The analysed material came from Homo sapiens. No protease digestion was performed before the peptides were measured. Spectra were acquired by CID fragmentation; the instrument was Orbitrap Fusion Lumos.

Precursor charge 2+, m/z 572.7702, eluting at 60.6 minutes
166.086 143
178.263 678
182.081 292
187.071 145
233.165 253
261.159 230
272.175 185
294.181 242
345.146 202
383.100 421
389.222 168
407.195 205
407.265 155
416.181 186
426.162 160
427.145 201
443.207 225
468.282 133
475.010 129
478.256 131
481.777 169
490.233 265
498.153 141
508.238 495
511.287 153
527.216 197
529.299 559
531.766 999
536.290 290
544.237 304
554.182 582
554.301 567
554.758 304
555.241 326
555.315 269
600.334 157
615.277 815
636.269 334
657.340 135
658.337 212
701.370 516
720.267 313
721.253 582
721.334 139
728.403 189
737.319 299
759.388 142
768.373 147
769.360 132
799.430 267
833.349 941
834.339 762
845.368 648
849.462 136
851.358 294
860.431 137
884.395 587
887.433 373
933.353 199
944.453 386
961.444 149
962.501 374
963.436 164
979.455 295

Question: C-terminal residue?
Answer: Phenylalanine (F).

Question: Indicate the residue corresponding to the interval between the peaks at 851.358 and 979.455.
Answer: Gap 128.097: lysine (K), residue mass 128.095.

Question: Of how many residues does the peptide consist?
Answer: A total of 9 residues.

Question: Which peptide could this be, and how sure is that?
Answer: QEGEFM(ox)LKF
Conf.: 99%

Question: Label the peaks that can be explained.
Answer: 166.09 (y1), 294.18 (y2), 407.27 (y3), 554.30 (y4), 701.37 (y5), 887.43 (y7), 851.36 (b7), 979.46 (b8), 490.23 (b8^2), 536.29 (y4-H2O), 407.20 (y6-NH3^2), 426.16 (b4-H2O), 427.15 (b4-NH3), 720.27 (b6-H2O), 721.25 (b6-NH3), 833.35 (b7-H2O), 834.34 (b7-NH3), 961.44 (b8-H2O), 389.22 (int(M(ox)LK))